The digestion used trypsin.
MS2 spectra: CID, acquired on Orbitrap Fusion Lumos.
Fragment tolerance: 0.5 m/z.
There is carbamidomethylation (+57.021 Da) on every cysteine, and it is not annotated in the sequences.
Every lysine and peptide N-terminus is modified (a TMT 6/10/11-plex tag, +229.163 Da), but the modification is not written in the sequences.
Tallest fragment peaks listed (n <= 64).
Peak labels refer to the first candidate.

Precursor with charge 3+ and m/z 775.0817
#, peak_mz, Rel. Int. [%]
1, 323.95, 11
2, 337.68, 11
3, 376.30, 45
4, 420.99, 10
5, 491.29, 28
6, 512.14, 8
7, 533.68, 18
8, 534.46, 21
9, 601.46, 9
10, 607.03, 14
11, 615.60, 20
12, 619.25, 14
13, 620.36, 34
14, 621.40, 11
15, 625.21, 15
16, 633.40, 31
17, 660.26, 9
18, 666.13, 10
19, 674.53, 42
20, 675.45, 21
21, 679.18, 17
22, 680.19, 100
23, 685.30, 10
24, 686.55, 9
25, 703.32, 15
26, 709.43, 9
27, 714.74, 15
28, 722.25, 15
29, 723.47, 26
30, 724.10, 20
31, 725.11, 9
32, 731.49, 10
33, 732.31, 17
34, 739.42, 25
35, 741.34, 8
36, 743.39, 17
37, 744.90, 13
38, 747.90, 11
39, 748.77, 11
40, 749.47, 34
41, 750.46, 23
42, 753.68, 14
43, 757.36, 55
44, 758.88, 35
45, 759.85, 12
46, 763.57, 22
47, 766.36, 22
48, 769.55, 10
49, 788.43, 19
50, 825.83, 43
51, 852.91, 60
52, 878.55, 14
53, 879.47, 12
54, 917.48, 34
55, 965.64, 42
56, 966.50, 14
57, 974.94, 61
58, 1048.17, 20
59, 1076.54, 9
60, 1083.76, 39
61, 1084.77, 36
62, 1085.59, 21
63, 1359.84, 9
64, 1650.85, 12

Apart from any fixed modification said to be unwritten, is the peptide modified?
No modifications to list.

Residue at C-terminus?
Lysine (K).

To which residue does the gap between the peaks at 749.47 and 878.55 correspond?
The observed gap, 129.08, agrees with the residue mass of glutamate (E), 129.04.

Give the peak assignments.
- b2^2, 337.68
- y1, 376.30
- y2, 491.29
- b7^2, 615.60
- y3, 620.36
- y3 isotope, 621.40
- b2, 674.53
- b2 isotope, 675.45
- b8^2 or y9^2, 680.19
- b9^2, 723.47
- y4-H2O, 731.49
- y4, 749.47
- y12^2, 825.83
- b11^2, 852.91
- y5, 878.55
- b5, 965.64
- b5 isotope, 966.50
- b13^2, 974.94
- y7-H2O, 1076.54

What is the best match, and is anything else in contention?
1. SKPPPTYESEEEDK (0.99)

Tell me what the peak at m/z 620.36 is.
m/z 620.36, ion y3, the last 3 residues (EDK), charge 1+.

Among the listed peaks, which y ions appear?
y1, y2, y3, y4, y5 and y12.

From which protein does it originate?
Bromodomain-containing protein 4 (BRD4, O60885), residues 593 to 606.